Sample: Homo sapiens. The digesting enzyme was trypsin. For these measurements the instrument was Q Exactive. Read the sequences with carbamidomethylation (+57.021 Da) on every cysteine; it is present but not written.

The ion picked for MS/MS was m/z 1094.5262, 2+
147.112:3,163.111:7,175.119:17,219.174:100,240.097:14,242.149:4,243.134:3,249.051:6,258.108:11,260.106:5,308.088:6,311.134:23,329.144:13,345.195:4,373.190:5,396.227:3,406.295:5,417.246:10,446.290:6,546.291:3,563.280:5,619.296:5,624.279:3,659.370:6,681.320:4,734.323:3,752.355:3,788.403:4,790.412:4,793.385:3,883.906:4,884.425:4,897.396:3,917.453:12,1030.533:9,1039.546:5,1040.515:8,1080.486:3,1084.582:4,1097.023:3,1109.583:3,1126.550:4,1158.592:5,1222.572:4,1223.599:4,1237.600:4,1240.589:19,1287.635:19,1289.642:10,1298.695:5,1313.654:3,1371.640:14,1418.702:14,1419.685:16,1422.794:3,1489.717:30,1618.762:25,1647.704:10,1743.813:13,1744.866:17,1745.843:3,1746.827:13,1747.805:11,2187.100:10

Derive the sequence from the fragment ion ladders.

The neutral mass calculated from the precursor m/z 1094.5262 and charge 2+ is 2187.038 Da.

y ladder, read from the C-terminal end, beginning with water plus a proton (19.018):
y1 175.119: +156.101 = R
y3 417.246: +242.127 = a mass that would fit E + L/I, or K + N
y4 546.291: +129.045 = E
y5 659.370: +113.079 = L/I
y6 788.403: +129.033 = tentatively E
y7 917.453: +129.050 = E
y8 1030.533: +113.080 = L/I
y9 1158.592: +128.059 = Q
y10 1287.635: +129.043 = E
y12 1489.717: +202.082 = a mass that would fit A + M, or T + T
y13 1618.762: +129.045 = E
y14 1746.827: +128.065 = Q
Delta (MH+ - last y): 441.22 = residues not identified by this step

b series, read from the N-terminus, starting from a proton (1.007):
b2 258.108: +257.101 = a mass that would fit A + W, or C(+57.02) + P, or E + Q
b3 329.144: +71.036 = A

Given the precursor mass, the b ion at 329.144 and the y ion at 1746.827 break bonds that are 113.08 apart: L/I

That gives [gap 257.101]ALQE[gap 202.082]EQLE[gap 129.033]LE[gap 242.127]R; these steps do not settle the rest. Each L may be isoleucine.

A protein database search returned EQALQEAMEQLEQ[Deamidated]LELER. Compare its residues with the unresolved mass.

The gap of 257.101 is EQ, calculated 257.101.
The gap of 202.082 is AM, calculated 202.078.
The gap of 129.033 is Q[Deamidated], calculated 129.043.
The gap of 242.127 is LE, calculated 242.127.
Whole peptide: calculated 2187.037 Da, measured 2187.038.

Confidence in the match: 99%
Peaks accounted for: y1 (175.119), b2-H2O (240.097), b2 (258.108), b3-H2O (311.134), b3 (329.144), y3 (417.246), y4 (546.291), y5 (659.370), b6-H2O (681.320), b7-H2O (752.355), y6 (788.403), y7 (917.453), y8 (1030.533), y9 (1158.592), y10 (1287.635), y11 (1418.702), y12 (1489.717), y13 (1618.762), y14 (1746.827)